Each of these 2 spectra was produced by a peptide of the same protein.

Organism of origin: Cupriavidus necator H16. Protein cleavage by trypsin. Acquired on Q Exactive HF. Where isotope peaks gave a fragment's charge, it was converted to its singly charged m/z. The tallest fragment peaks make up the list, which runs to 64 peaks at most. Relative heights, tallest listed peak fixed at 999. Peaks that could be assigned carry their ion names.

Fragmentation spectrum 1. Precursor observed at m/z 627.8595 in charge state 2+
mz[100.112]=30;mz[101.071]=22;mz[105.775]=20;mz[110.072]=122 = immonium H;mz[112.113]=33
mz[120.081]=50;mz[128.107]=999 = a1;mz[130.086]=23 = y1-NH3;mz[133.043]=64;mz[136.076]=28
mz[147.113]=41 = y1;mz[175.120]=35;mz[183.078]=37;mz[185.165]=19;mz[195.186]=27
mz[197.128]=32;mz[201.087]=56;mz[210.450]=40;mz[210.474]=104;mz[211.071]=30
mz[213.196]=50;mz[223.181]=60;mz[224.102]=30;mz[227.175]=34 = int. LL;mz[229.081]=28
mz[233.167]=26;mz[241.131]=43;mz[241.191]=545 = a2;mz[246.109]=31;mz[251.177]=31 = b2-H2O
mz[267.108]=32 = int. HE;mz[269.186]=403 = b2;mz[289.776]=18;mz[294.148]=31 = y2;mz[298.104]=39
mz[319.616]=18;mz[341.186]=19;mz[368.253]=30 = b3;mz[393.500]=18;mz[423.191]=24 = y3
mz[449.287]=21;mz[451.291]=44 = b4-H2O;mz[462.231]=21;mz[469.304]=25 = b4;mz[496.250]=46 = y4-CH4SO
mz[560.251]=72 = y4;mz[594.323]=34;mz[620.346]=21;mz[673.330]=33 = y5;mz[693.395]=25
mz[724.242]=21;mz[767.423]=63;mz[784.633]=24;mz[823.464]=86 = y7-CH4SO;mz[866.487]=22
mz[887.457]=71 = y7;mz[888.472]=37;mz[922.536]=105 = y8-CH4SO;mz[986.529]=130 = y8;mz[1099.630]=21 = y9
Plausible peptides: {"(+42.01)-ILVTLLHEM(+15.99)K": "85%"}

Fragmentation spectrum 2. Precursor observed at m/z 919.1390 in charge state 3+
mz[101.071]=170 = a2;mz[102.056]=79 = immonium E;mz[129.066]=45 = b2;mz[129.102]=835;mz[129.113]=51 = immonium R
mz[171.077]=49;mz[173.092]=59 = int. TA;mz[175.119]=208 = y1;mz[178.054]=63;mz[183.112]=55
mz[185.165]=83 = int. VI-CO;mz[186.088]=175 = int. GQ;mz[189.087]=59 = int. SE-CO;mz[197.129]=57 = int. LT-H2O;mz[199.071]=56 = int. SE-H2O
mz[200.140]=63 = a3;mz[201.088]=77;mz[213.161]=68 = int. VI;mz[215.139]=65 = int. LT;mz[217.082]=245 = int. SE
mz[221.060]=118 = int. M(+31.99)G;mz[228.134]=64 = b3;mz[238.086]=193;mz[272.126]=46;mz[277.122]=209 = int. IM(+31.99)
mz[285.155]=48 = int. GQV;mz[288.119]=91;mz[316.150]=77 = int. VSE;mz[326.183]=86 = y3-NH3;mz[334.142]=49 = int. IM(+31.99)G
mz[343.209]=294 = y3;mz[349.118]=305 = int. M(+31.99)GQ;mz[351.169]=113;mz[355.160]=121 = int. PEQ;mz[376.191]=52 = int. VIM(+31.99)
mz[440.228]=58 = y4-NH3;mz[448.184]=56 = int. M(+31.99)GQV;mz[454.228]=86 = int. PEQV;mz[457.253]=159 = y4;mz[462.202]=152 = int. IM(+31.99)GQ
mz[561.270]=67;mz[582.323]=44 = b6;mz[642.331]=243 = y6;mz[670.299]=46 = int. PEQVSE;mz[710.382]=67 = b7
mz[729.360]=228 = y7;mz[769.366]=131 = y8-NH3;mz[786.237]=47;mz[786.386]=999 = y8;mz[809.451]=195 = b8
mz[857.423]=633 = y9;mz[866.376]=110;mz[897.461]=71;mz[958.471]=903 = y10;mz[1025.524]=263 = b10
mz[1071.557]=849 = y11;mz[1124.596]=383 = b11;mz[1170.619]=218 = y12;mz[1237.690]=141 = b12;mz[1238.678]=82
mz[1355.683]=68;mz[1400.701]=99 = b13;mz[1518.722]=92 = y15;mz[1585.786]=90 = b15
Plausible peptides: {"AGVKPEQVSEVIM(+31.99)GQVLTAGSGQNPAR": "90%"}

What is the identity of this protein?
Acetyl-CoA acetyltransferase (phaA, P14611).

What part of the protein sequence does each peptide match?
AGVKPEQVSEVIMGQVLTAGSGQNPAR (41-67), ILVTLLHEMK (358-367).

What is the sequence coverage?
37 of 393 residues (9%).